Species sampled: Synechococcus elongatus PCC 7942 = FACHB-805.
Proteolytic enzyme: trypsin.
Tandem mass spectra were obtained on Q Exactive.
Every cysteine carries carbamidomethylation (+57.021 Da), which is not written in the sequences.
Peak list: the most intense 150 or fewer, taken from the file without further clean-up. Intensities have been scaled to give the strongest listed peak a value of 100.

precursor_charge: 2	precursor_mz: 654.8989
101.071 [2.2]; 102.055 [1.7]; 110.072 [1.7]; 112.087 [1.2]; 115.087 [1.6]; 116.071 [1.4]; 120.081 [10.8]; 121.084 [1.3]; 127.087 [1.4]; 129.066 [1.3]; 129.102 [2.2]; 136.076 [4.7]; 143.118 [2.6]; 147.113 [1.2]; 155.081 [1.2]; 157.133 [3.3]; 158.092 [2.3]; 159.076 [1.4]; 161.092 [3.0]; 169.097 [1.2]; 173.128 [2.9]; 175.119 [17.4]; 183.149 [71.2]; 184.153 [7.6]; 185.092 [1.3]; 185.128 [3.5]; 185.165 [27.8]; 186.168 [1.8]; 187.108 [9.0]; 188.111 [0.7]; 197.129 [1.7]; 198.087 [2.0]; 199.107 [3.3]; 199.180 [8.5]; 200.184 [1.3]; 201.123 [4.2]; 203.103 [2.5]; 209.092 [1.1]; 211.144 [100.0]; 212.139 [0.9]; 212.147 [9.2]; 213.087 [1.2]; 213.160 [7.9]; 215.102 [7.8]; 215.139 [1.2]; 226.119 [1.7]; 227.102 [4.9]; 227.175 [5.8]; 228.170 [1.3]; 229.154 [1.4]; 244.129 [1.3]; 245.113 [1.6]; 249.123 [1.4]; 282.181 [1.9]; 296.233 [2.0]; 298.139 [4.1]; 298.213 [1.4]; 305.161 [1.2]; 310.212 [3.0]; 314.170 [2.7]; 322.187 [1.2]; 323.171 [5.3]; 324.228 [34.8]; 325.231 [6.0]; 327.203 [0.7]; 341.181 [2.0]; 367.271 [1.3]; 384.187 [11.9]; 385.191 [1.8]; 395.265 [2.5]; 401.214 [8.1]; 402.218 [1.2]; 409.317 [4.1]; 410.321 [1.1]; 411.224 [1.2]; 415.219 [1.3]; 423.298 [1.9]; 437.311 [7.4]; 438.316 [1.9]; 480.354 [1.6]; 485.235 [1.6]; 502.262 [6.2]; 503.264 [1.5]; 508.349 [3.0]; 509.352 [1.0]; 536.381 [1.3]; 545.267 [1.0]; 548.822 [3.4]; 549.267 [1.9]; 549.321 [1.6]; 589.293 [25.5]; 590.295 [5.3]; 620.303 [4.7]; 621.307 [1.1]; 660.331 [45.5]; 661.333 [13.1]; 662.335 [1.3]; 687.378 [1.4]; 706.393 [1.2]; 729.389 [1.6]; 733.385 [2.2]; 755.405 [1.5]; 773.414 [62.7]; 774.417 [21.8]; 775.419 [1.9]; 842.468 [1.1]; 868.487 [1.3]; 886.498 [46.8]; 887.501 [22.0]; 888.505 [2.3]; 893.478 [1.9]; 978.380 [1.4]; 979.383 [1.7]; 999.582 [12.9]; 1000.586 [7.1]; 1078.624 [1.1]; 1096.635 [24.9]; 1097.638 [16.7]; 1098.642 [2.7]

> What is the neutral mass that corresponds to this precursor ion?
The expression (m/z − 1.00728) × 2 evaluates to 1307.783 Da.

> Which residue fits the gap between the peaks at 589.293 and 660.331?
The separation is 71.038, consistent with alanine (A) at residue mass 71.037.

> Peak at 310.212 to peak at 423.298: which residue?
A difference of 113.086 is observed; it matches leucine or isoleucine (L/I), residue mass 113.084.

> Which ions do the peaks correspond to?
y1 (175.119), y3 (401.214), y4 (502.262), y5 (589.293), y6 (660.331), y7 (773.414), y8 (886.498), y9 (999.582), y10 (1096.635), y10++ (548.822), b2 (213.160), b3 (310.212), b4 (423.298), b5 (536.381), y1-NH3 (158.092), y3-NH3 (384.187), y4-NH3 (485.235), y7-H2O (755.405), y8-H2O (868.487), y10-H2O (1078.624), a2 (185.165), int LA-CO (157.133), int AS (159.076), int PL-CO (183.149), int LA (185.128), int VP (197.129), int TP (199.107), int LI-CO (199.180), int PE-H2O (209.092), int PL (211.144), int PE (227.102), int LI (227.175), int ILA (298.213), int PLI (324.228), int PLIL (437.311), int PLILA (508.349), imm. E (102.055), imm. R-NH3 (112.087), int PL-CO iso1 (184.153), a2 iso1 (186.168), int LI-CO iso1 (200.184), int PL iso1 (212.147), int PLI iso1 (325.231), y3-NH3 iso1 (385.191), y3 iso1 (402.218), int PLIL iso1 (438.316), y4 iso1 (503.264), int PLILA iso1 (509.352), y10++ iso1 (549.321), y5 iso1 (590.295), y6 iso1 (661.333), y6 iso2 (662.335), y7 iso1 (774.417), y7 iso2 (775.419), y8 iso1 (887.501), y8 iso2 (888.505), y9 iso1 (1000.586), y10 iso1 (1097.638), y10 iso2 (1098.642)

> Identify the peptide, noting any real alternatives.
LVPLILASTPER, 99%

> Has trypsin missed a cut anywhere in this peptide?
No, none.

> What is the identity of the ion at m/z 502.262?
The signal at m/z 502.262 corresponds to y4, namely the last 4 residues (TPER), charge 1+.